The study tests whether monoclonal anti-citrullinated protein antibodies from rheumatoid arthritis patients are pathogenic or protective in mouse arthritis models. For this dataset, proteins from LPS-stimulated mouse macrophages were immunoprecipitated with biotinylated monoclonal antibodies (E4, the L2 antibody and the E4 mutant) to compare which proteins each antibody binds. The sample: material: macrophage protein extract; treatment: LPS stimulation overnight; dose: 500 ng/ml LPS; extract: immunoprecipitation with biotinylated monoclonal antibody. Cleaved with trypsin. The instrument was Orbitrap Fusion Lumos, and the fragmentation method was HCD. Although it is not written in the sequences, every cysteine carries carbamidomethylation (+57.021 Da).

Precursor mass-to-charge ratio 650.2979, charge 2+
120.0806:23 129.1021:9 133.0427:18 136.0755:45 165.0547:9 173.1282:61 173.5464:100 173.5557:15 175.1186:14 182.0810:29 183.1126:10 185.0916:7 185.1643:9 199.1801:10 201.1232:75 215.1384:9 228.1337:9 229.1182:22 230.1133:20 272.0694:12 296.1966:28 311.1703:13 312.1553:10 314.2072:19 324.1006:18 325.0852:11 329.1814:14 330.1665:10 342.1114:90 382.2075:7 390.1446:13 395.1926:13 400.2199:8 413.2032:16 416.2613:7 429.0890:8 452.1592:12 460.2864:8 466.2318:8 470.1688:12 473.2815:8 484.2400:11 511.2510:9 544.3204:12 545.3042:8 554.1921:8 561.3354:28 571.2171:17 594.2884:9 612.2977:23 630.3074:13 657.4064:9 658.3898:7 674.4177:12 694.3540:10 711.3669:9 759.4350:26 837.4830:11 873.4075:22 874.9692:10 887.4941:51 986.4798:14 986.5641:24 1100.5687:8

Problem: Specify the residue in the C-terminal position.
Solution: Tyrosine, i.e. Y.

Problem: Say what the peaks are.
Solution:
133.0427  imm(C(cam))
136.0755  imm(Y)
182.0810  y1
201.1232  a2
228.1337  internal-GAV
229.1182  b2
230.1133  internal-TAG
311.1703  internal-VTQ-H2O
312.1553  b3-H2O
324.1006  y2-H2O
329.1814  internal-VTQ
330.1665  b3
342.1114  y2
390.1446  internal-TQC
400.2199  internal-AVTQ
413.2032  b4-H2O
452.1592  y3-H2O
470.1688  y3
484.2400  b5-H2O
554.1921  y4-NH3
571.2171  y4
612.2977  b7-H2O
630.3074  b7
711.3669  b8-H2O

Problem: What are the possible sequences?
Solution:
- DLTTAGAVTQCY - high, 99%

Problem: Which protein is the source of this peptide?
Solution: Large ribosomal subunit protein eL20 (Rpl18a, P62717), residues 99 to 110.

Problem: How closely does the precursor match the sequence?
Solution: Theoretical m/z = 650.2979, thus error = 0.0 ppm.

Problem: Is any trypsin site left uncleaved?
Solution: No site was missed.

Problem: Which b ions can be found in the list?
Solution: b2, b3 and b7.